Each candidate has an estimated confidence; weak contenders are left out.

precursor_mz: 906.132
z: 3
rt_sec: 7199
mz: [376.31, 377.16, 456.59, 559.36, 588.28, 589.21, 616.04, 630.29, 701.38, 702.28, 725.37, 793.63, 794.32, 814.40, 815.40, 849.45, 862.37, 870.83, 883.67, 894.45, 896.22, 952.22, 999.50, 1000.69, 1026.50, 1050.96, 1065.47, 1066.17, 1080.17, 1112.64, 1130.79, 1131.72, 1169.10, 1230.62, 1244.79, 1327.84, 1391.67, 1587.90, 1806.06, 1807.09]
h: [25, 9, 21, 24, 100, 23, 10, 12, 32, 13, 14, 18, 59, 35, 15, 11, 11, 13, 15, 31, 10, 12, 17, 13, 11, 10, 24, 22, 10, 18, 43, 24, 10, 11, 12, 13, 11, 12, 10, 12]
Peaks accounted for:
y1+ +K[TMT6plex]: 376.31
y3+ +PD: 588.28
y4+ +H: 725.37
y5++ +W: 456.59
y6+ +D: 1026.50
y8+ +GF: 1230.62
y8++: 616.04
y11++ +PVC[Carbamidomethyl]: 794.32
y14++ +STQ: 952.22
b3+ +[TMT6plex]-LTD: 559.36
b4+ +A: 630.29
b5+ +A: 701.38
b6+ +I: 814.40
b9+ +STQ: 1130.79
b15+: 1806.06
b17++ +WH: 1065.47
y15-H2O++: 999.50
b9-H2O+: 1112.64
b15-H2O++ or y5-NH3+: 894.45
y3+ isotope: 589.21
b5+ isotope: 702.28
b6+ isotope: 815.40
b9+ isotope: 1131.72
b15+ isotope: 1807.09
ID: [TMT6plex]-LTDAAISTQPVC[Carbamidomethyl]GFDWHPDK[TMT6plex] (confident)
Modifications: a TMT 6/10/11-plex tag on the N-terminus, carbamidomethylation on C12 and a TMT 6/10/11-plex tag on K20; Chemical formula: C116[13C]8H188N28[15N]2O36S; Theoretical neutral mass: 2715.3732 Da; Cleavages seen: 11 of 19; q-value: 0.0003; Observed mass: 2715.374 Da

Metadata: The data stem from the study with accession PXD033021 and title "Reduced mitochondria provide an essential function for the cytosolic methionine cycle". Species: Paratrimastix pyriformis. Conditions of this sample: material: cells; tmt channels: differential centrifugation subcellular fractions (LOPIT). Peptides were generated by digestion with trypsin. Instrument used: Orbitrap Fusion. Fragmentation used: CID. The fragment scans are low resolution (about ±0.5 m/z).